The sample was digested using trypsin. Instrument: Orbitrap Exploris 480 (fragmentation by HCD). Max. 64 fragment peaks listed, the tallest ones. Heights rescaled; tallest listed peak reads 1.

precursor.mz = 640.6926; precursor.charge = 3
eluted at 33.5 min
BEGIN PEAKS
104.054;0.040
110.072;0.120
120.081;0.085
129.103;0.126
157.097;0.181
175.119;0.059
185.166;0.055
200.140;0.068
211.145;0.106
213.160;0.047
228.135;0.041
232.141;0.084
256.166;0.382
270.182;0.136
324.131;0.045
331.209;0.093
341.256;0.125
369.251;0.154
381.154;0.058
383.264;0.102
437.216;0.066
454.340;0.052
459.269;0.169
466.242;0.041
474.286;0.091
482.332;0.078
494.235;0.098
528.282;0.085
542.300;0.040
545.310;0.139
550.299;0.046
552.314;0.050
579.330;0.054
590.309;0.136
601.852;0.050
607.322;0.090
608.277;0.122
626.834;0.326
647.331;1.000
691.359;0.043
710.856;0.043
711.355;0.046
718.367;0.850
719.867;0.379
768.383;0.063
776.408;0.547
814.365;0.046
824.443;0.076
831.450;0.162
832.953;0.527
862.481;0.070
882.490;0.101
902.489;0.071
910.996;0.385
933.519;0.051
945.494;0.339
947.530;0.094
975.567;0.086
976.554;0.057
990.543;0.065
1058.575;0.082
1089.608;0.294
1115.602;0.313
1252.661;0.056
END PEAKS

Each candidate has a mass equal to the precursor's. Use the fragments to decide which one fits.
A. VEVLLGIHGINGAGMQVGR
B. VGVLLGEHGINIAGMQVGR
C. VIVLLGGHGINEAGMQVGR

Choice B, VGVLLGEHGINIAGMQVGR. Tally of matched b and y ions: 9 for A, 28 for B and 10 for C.

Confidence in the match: confident, 99%
Peak identities: 104.054 (imm. M); 110.072 (imm. H); 129.103 (a2); 157.097 (b2); 175.119 (y1); 185.166 (int(VL-CO)); 200.140 (int(IN-CO)); 213.160 (int(VL)); 228.135 (int(IN)); 232.141 (y2); 256.166 (b3); 270.182 (int(GVL)); 324.131 (int(GEH)); 331.209 (y3); 341.256 (a4); 369.251 (b4); 381.154 (int(GEHG)); 383.264 (int(GVLL)); 437.216 (int(LGEH)); 454.340 (a5); 459.269 (y4); 482.332 (b5); 545.310 (b11++); 590.309 (y5); 601.852 (b12++); 626.834 (y12++); 647.331 (y6); 691.359 (y13++); 710.856 (y14-H2O++); 711.355 (y14-NH3++); 718.367 (y7); 719.867 (y14++); 776.408 (y15++); 824.443 (y16-NH3++); 831.450 (y8); 832.953 (y16++); 862.481 (b9); 882.490 (y17++); 902.489 (y18-NH3++); 910.996 (y18++); 945.494 (y9); 975.567 (b10); 1058.575 (y10); 1089.608 (b11); 1115.602 (y11); 1252.661 (y12)